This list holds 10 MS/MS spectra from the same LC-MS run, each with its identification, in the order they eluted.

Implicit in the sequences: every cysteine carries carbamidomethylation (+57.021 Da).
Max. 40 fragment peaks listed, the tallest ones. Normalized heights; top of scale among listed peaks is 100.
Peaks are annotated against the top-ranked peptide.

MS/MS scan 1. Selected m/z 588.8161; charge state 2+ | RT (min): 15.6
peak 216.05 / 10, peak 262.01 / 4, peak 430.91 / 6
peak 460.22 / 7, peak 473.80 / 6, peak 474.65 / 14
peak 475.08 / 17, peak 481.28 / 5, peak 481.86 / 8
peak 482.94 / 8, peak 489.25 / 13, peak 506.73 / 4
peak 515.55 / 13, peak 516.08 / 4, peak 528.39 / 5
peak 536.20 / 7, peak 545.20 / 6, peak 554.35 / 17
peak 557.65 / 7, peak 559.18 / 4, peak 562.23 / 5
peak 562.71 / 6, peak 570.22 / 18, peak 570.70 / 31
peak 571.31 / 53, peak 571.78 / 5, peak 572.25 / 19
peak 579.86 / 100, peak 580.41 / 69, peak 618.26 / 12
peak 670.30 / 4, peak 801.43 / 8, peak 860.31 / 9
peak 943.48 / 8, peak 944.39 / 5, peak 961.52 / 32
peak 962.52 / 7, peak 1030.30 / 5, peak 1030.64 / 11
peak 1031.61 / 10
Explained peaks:
216.05,b2
262.01,y2
430.91,y7++
481.28,y8++
489.25,y4
545.20,y9++
559.18,b5
579.86,parent-H2O++
618.26,y5
670.30,b6-H2O
801.43,b7
860.31,y7
943.48,y8-H2O
961.52,y8
962.52,y8 isotope
1030.64,b9
Peptide: SKTNKELNDK
Posterior probability: 99%
Modified residues: none
Monoisotopic mass: 1175.6146 Da
Precursor error: +2.6 ppm
Cleavages seen: 8 of 9
Measured neutral mass: 1175.618 Da
Order not shown by the fragments: N4-K5

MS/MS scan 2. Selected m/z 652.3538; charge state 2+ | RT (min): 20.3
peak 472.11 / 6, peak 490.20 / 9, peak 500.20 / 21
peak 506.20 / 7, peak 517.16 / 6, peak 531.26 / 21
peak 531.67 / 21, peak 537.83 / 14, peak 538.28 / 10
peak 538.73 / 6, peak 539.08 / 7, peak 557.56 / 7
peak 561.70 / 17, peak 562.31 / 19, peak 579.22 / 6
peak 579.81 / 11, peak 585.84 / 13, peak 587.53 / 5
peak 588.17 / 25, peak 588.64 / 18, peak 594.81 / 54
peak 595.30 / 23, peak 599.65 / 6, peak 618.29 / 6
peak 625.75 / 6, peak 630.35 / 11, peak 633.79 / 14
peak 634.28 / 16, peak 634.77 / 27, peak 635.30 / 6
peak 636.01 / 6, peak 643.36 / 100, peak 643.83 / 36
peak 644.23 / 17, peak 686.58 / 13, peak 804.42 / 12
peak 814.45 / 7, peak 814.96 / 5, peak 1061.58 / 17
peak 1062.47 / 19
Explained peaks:
490.20,y4
500.20,b4
594.81,y10++
618.29,y5
643.36,parent-H2O++
804.42,y7
814.45,b7
Peptide: DRIDSVKNTQK
Posterior probability: 98%
Modified residues: none
Monoisotopic mass: 1302.6892 Da
Precursor error: +3.0 ppm
Cleavages seen: 4 of 10
Measured neutral mass: 1302.693 Da
Order not shown by the fragments: R2-D4, S5-V6, N8-K11

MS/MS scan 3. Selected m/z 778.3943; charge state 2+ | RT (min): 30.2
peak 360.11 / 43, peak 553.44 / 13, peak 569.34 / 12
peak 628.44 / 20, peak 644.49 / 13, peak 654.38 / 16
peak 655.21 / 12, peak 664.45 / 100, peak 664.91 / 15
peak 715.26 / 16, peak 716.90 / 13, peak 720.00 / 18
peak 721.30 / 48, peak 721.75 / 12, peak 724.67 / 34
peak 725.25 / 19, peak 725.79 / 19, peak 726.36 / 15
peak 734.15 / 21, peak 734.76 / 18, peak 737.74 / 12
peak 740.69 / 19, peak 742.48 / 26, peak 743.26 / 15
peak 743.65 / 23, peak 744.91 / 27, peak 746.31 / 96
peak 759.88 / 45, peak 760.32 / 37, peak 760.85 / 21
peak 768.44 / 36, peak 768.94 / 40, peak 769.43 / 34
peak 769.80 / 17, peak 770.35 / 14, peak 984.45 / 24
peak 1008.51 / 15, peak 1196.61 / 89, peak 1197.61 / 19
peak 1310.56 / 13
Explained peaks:
360.11,b3
628.44,y5
768.94,parent-H2O++
984.45,y8
1196.61,y10
1197.61,y10 isotope
Peptide: M(ox)VLPDQIDDTHKK
Posterior probability: 90%
Modified residues: oxidation on M1
Monoisotopic mass: 1554.7712 Da
Precursor error: +1.8 ppm
Cleavages seen: 3 of 12
Measured neutral mass: 1554.774 Da
Order not shown by the fragments: M1-L3, P4-D5, Q6-D8, D9-K13

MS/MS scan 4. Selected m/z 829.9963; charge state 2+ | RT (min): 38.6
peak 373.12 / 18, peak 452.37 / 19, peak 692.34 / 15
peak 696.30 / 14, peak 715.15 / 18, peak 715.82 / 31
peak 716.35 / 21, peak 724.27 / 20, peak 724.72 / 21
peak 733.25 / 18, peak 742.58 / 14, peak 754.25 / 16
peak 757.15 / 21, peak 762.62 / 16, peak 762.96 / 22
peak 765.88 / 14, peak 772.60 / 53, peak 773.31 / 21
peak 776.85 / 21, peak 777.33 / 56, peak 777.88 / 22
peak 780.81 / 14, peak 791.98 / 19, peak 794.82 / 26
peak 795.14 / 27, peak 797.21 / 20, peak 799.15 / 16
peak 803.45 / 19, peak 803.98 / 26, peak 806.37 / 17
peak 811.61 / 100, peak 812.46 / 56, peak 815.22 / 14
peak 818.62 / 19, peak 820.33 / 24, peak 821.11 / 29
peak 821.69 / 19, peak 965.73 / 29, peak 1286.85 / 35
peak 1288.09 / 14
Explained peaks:
373.12,y3
696.30,y6
715.82,y12++
757.15,b13++
772.60,y13++
821.11,parent-H2O++
1286.85,b11
Peptide: DLKEHVIKPIIPEK
Posterior probability: 90%
Modified residues: none
Monoisotopic mass: 1657.9767 Da
Precursor error: +0.8 ppm
Cleavages seen: 5 of 13
Measured neutral mass: 1657.978 Da
Order not shown by the fragments: K3-K8, P9-I11, P12-E13

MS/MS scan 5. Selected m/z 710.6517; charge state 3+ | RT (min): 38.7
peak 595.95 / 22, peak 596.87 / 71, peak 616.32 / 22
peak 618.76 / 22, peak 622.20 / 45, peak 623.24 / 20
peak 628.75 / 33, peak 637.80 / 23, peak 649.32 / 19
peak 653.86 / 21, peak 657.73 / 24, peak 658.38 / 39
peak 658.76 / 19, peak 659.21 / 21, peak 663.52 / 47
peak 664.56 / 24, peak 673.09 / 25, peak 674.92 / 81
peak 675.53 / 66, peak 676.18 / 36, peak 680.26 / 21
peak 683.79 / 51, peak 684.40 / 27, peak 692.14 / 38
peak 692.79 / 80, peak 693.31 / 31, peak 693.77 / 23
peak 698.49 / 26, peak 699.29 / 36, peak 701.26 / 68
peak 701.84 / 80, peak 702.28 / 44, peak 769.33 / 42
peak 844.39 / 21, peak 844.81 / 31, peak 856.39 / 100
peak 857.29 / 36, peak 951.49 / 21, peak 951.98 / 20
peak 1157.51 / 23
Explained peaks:
622.20,y6
623.24,y6 isotope
628.75,y12++
637.80,b12++
684.40,y13-H2O++
769.33,y7
844.81,y16++
856.39,y8
857.29,y8 isotope
951.49,y18++
1157.51,b11-H2O
Peptide: EVDVSSKEGEDVSFSDADSK
Posterior probability: 90%
Modified residues: none
Monoisotopic mass: 2128.9284 Da
Precursor error: +2.3 ppm
Cleavages seen: 6 of 19
Measured neutral mass: 2128.933 Da
Order not shown by the fragments: E1-V2, D3-V4, S5-E8, G9-V12, S15-K20

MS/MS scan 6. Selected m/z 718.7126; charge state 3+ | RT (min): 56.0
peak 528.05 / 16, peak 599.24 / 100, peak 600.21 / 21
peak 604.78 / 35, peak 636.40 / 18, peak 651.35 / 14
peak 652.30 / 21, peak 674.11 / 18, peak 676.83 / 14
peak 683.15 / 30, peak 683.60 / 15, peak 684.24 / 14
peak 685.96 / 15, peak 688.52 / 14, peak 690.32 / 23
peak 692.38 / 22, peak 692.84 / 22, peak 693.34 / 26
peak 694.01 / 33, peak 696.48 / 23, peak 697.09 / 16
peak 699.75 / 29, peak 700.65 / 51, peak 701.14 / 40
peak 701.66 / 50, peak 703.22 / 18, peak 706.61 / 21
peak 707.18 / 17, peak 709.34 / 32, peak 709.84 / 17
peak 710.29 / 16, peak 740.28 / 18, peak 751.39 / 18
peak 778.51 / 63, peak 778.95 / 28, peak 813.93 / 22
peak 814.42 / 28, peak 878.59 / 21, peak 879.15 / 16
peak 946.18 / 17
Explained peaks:
528.05,b5
599.24,b6
600.21,b6 isotope
636.40,y12++
693.34,y13++
751.39,b8-H2O
778.51,y15++
813.93,y16++
878.59,y17++
Peptide: (pyro)-QSAEEAIGNLNGTVIGKNTVR
Posterior probability: 90%
Modified residues: cyclisation to pyroglutamate on the N-terminus
Monoisotopic mass: 2153.1077 Da
Precursor error: +3.9 ppm
Cleavages seen: 5 of 20
Measured neutral mass: 2153.116 Da
Order not shown by the fragments: Q1-E4, I7-G8, L10-R21

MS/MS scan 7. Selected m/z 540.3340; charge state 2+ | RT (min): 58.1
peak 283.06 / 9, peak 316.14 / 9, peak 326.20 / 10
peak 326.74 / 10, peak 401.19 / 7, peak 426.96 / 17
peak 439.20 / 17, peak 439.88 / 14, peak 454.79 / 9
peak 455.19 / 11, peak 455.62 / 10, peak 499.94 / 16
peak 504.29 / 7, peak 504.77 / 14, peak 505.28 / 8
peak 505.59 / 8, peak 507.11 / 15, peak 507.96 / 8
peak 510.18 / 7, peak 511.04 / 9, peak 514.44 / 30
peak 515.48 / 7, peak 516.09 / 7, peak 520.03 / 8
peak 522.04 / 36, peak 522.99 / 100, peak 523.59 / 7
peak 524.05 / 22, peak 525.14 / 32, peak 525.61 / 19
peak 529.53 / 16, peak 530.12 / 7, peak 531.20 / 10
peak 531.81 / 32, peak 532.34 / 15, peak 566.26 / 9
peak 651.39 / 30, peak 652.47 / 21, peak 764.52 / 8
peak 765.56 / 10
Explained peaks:
316.14,b3
326.20,y5++
514.44,y4
515.48,y4 isotope
531.20,parent-H2O++
566.26,b5
651.39,y5
Peptide: SDILHIILR
Posterior probability: 99%
Modified residues: none
Monoisotopic mass: 1078.6499 Da
Precursor error: +3.3 ppm
Cleavages seen: 3 of 8
Measured neutral mass: 1078.653 Da
Order not shown by the fragments: S1-I3, I6-R9

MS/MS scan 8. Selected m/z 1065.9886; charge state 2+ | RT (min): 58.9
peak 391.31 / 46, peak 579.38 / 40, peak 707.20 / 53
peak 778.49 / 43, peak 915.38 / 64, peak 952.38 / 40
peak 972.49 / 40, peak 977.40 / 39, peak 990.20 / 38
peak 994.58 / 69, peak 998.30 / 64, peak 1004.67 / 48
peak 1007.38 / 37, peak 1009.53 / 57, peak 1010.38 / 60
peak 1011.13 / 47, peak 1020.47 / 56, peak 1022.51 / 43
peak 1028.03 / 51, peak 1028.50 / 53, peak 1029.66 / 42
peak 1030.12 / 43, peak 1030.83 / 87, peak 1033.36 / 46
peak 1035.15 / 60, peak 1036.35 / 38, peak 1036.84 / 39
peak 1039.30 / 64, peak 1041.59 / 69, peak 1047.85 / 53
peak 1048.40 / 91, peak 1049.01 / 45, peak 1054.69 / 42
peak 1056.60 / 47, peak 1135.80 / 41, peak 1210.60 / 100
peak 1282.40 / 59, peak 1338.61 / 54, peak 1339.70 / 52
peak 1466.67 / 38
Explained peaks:
391.31,y3
579.38,y5
778.49,y7
915.38,y16++
994.58,y9
1210.60,y11
1338.61,y12
1339.70,y12 isotope
1466.67,y13
Peptide: GIMESFQQDTSEAQSTPFK
Posterior probability: 99%
Modified residues: none
Monoisotopic mass: 2129.9575 Da
Precursor error: +2.4 ppm
Cleavages seen: 8 of 18
Measured neutral mass: 2129.963 Da
Order not shown by the fragments: G1-M3, E4-F6, D9-T10, S11-E12, A13-Q14, S15-T16, P17-K19

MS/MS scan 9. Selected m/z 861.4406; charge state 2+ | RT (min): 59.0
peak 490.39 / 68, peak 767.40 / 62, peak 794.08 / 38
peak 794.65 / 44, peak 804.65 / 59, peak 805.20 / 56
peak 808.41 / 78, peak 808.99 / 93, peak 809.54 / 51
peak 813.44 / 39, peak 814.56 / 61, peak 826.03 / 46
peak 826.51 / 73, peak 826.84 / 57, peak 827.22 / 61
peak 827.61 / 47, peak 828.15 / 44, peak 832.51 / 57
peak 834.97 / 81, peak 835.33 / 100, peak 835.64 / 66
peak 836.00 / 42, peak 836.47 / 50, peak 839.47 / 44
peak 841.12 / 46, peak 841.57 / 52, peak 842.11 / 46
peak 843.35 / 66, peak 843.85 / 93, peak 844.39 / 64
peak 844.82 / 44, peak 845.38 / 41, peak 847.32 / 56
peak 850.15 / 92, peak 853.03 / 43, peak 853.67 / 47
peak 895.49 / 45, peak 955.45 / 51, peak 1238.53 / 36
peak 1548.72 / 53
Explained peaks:
490.39,y4
767.40,y6
827.22,b8
895.49,y7
955.45,b9
1238.53,y10
Peptide: GLAIEEDVQNYTTIR
Posterior probability: 90%
Modified residues: none
Monoisotopic mass: 1720.8632 Da
Precursor error: +2.0 ppm
Cleavages seen: 4 of 14
Measured neutral mass: 1720.867 Da
Order not shown by the fragments: G1-E5, E6-V8, N10-Y11, T12-R15

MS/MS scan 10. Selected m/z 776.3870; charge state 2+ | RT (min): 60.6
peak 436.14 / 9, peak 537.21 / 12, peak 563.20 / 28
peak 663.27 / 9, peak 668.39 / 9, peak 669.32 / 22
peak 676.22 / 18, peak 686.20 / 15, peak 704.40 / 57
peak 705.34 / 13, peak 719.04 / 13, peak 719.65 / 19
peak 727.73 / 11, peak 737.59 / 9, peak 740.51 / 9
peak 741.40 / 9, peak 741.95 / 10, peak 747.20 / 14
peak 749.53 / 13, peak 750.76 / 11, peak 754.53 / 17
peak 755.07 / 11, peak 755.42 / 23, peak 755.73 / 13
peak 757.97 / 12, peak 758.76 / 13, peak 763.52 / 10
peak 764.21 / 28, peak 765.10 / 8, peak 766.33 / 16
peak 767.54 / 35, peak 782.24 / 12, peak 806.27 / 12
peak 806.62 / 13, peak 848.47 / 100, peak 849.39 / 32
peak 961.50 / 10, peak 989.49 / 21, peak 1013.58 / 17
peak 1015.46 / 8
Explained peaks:
436.14,y3
537.21,y4
563.20,a6
669.32,y12++
704.40,b7
705.34,b7 isotope
719.04,y13++
767.54,parent-H2O++
848.47,y7
849.39,y7 isotope
961.50,y8
1015.46,b10
Peptide: DVSSSDIPTLTNFR
Posterior probability: 90%
Modified residues: none
Monoisotopic mass: 1550.7577 Da
Precursor error: +1.2 ppm
Cleavages seen: 6 of 13
Measured neutral mass: 1550.759 Da
Order not shown by the fragments: S3-D6, P8-L10, N12-R14

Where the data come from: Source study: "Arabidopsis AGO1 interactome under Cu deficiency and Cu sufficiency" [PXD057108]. Taxonomy: Arabidopsis thaliana. Sample details: strain: Col-0; material: seedlings; time: 12 days growth; extract: Strep-Tactin affinity purification of TST-AGO1 complexes. The proteins were cleaved with trypsin. The fragmentation method was CID, and the measurements were made on Orbitrap Fusion. Fragment m/z values are accurate only to about 0.5.